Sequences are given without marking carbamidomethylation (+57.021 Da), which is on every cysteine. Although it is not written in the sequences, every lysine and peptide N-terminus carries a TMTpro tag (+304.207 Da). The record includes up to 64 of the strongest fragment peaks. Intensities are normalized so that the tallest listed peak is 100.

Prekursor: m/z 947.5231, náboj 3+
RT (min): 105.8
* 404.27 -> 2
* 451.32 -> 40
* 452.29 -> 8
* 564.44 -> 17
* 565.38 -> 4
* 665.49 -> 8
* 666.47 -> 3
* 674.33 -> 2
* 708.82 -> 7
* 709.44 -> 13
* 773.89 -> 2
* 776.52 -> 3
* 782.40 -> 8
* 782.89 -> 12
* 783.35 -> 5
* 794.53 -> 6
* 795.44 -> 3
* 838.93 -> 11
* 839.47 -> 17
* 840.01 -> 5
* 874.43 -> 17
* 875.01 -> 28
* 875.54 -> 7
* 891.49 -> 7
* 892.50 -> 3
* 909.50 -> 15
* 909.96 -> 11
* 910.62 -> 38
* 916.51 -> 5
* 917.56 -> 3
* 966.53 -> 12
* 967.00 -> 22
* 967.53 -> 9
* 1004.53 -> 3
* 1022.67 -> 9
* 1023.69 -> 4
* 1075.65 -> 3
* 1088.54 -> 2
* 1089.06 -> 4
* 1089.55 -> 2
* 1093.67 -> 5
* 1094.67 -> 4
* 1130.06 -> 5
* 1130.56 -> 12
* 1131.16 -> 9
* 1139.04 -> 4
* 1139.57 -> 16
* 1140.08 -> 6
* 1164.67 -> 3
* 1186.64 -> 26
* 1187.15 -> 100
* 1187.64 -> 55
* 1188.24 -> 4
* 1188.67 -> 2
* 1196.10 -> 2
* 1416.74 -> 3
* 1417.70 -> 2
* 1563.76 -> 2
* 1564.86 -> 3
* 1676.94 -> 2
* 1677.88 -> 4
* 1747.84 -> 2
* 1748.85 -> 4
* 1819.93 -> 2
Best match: VAVNDIGNEEAFLAAIDETIK
Estimated confidence: 0.99
PTMs: only the fixed ones
Elemental formula: C114[13C]14H208N26[15N]4O41
Calculated mass: 2839.5464 Da
Intensity explained: 46%
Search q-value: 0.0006
Neutral mass: 2839.547 Da
Order not shown by the fragments: A2-I6, G7-A11
Fragment matches:
404.27: b1
451.32: y1
452.29: y1 isotope
564.44: y2
565.38: y2 isotope
665.49: y3
666.47: y3 isotope
708.82: b11++
776.52: y4-H2O
782.89: b12++
794.53: y4
795.44: y4 isotope
838.93: b13++
874.43: b14++
891.49: y5-H2O
909.50: y5
909.96: b15++
916.51: b6
917.56: b6 isotope
967.00: b16++
1004.53: y6-H2O
1022.67: y6
1023.69: y6 isotope
1075.65: y7-H2O
1088.54: b18++
1093.67: y7
1094.67: y7 isotope
1130.56: b19-H2O++ or b19-NH3++
1139.57: b19++
1164.67: y8
1186.64: b20-H2O++
1416.74: b11
1417.70: b11 isotope
1563.76: b12
1564.86: b12 isotope
1676.94: b13
1747.84: b14

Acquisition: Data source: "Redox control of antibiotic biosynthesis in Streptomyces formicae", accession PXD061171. Species of origin: Streptomyces formicae. Sample conditions: material: whole-cell biomass; medium: SFM agar; time: 5 days growth. The protease used was trypsin. The measurements used Orbitrap Eclipse as the mass spectrometer and CID for fragmentation. Low-resolution MS/MS; allow 0.5 m/z on fragment masses.